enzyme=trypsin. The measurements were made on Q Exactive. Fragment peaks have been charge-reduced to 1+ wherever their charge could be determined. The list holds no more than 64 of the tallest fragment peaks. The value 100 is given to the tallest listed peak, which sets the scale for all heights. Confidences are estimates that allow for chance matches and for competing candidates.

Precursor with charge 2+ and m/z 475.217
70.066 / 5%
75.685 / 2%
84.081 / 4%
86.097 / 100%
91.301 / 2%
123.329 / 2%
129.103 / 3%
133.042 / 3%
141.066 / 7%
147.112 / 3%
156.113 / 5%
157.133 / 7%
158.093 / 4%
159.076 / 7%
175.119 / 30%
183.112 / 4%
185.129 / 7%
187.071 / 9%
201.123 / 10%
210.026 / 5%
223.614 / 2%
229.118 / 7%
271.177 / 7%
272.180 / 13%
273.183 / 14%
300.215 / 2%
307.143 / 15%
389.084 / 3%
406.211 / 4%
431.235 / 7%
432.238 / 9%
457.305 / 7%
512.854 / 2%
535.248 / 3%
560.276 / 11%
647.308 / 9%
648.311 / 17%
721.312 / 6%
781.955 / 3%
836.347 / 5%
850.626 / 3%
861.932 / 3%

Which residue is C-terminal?
It is lysine (K).

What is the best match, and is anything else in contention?
1. LDGEEVC(cam)K: 99%

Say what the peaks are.
84.081	imm K-NH3
86.097	imm L/I
129.103	y1-H2O
133.042	imm C(cam)
147.112	y1
159.076	GE-CO internal
187.071	GE internal
201.123	a2
229.118	b2
307.143	y2
406.211	y3
535.248	y4
721.312	y6
836.347	y7

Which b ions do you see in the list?
b2.